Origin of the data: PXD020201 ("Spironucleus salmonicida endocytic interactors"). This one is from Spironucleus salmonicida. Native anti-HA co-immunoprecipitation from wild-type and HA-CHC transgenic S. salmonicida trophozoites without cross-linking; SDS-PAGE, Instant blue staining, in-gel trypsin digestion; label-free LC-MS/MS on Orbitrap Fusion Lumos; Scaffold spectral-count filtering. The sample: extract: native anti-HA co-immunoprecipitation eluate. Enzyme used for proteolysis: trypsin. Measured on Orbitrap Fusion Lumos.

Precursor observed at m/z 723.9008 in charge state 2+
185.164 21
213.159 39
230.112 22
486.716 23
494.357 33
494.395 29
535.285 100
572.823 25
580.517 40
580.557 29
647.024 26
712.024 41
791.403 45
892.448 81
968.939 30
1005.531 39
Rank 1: VLTQLTGQAPSFGK
Chance of being right: 90%
Elemental formula: C65H107N17O20 | Error: -0.5 ppm | Intensity explained: 56% | Protein match: Ribosomal protein L11 (SS50377_12996, V6LTE0) | Order not shown by the fragments: V1-L2, T3-Q4, G7-A9, P10-K14
Assigned peaks: a(2) (185.16); b(2) (213.16); TQ internal (230.11); y(5) (535.29); y(8) (791.40); y(9) (892.45); y(10) (1005.53)